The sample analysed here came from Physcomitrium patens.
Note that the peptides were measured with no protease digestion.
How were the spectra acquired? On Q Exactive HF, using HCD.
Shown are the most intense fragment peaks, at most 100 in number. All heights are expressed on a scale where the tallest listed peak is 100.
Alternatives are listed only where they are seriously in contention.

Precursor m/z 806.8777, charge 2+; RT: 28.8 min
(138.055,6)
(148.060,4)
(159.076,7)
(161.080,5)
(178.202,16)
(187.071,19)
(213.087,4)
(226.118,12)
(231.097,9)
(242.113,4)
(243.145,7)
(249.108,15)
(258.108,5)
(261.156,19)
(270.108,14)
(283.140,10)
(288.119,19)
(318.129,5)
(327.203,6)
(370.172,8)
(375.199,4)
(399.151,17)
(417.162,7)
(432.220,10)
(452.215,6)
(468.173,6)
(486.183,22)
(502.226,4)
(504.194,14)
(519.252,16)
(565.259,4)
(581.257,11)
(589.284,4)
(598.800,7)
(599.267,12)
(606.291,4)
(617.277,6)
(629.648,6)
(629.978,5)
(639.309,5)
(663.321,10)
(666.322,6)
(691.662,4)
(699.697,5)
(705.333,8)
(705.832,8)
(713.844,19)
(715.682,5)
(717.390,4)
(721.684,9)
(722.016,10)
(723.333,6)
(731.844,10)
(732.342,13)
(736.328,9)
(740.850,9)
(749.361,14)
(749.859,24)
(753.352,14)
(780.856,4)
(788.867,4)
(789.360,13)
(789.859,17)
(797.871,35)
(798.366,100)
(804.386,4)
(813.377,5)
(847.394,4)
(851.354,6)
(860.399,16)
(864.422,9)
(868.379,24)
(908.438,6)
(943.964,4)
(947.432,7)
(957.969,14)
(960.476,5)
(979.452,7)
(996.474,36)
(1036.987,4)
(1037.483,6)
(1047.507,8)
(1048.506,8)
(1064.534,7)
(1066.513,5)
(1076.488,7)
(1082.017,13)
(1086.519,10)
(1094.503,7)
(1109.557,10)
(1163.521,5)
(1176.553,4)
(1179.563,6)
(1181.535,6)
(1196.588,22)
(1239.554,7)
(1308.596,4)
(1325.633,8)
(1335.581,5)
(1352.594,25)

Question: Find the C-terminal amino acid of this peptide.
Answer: Asparagine, written N.

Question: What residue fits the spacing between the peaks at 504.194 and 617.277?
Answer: The gap equals 113.083 and corresponds to leucine or isoleucine (L/I), which has a residue mass of 113.084.

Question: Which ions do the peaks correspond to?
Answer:
159.076 → a(2)
187.071 → b(2)
213.087 → internal-TE-H2O
231.097 → internal-TE
243.145 → y(2)-H2O
261.156 → y(2)
270.108 → b(3)-H2O
288.119 → b(3)
318.129 → internal-TES
375.199 → y(3)
399.151 → b(4)-H2O
417.162 → b(4)
432.220 → y(4)
486.183 → b(5)-H2O
502.226 → y(5)-NH3
504.194 → b(5)
519.252 → y(5)
589.284 → a(6)
598.800 → y(11)++
599.267 → b(6)-H2O
617.277 → b(6)
663.321 → y(12)++
666.322 → y(6)
705.333 → y(13)-NH3++
705.832 → y(13)-NH3++ isotope
713.844 → y(13)++
731.844 → b(14)-H2O++
732.342 → b(14)-NH3++
736.328 → y(7)-NH3
740.850 → b(14)++
749.361 → y(14)++
749.859 → y(14)++ isotope
753.352 → y(7)
797.871 → p-H2O++
798.366 → p-NH3++
851.354 → y(8)-NH3
860.399 → b(8)
868.379 → y(8)
947.432 → b(9)
979.452 → y(9)-NH3
996.474 → y(9)
1076.488 → b(10)-H2O
1094.503 → b(10)
1109.557 → y(10)
1163.521 → b(11)-H2O
1179.563 → y(11)-NH3
1181.535 → b(11)
1196.588 → y(11)
1308.596 → y(12)-NH3
1325.633 → y(12)
1335.581 → b(13)-NH3
1352.594 → b(13)

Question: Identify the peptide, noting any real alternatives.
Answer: DATESIKDSFSGNKN - 99%

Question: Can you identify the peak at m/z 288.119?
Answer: Peak at m/z 288.119, assigned b(3): the first 3 residues (DAT), charge 1+.